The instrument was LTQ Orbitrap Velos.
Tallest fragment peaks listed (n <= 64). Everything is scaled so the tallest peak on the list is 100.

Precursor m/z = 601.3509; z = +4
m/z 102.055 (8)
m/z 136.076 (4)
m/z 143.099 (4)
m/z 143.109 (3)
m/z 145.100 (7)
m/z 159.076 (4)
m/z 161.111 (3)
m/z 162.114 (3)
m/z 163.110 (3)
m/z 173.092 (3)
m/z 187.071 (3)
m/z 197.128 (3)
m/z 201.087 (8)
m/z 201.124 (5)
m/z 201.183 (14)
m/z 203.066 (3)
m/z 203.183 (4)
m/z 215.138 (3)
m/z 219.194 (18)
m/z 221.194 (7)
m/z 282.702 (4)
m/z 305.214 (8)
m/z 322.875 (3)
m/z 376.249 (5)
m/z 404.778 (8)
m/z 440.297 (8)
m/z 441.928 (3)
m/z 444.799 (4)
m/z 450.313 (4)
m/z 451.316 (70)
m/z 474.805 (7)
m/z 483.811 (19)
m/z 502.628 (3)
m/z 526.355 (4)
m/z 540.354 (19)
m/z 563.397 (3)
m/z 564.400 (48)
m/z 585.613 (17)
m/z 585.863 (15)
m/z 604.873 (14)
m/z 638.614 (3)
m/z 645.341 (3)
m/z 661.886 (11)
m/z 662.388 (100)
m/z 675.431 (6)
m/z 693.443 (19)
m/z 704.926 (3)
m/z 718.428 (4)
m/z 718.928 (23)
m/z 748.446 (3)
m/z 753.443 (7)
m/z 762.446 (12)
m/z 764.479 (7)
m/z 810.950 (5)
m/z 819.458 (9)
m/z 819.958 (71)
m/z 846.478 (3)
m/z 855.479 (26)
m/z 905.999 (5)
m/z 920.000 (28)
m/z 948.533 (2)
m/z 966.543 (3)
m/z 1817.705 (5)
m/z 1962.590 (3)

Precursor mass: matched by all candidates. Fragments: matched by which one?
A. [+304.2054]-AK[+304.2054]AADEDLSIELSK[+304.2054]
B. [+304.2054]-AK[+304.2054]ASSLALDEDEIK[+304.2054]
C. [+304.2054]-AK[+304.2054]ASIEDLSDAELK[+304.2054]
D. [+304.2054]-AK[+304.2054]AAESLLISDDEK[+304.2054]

C - [+304.2054]-AK[+304.2054]ASIEDLSDAELK[+304.2054]. Tally of matched b and y ions: 5 for A, 10 for B, 18 for C and 6 for D.

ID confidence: 99%
Matched peaks:
- y(1), 451.316
- y(2), 564.400
- y(2)^2+, 282.702
- y(3), 693.443
- y(4), 764.479
- y(6), 966.543
- b(1), 376.249
- b(2)^2+, 404.778
- b(3)^2+, 440.297
- b(4)^2+, 483.811
- b(5)^2+, 540.354
- b(6)^2+, 604.873
- b(7)^2+, 662.388
- b(8)^2+, 718.928
- b(9)^2+, 762.446
- b(10)^2+, 819.958
- b(11)^2+, 855.479
- b(12)^2+, 920.000
- y(3)-18, 675.431
- y(6)-18, 948.533
- b(4)-18^2+, 474.805
- b(9)-18^2+, 753.443
- b(10)-18^2+, 810.950
- b(11)-18^2+, 846.478
- internal-AS, 159.076
- internal-AE-28, 173.092
- internal-DA, 187.071
- internal-AE, 201.087
- internal-SI, 201.124
- internal-SD, 203.066
- immonium E, 102.055
- intact tag, 305.214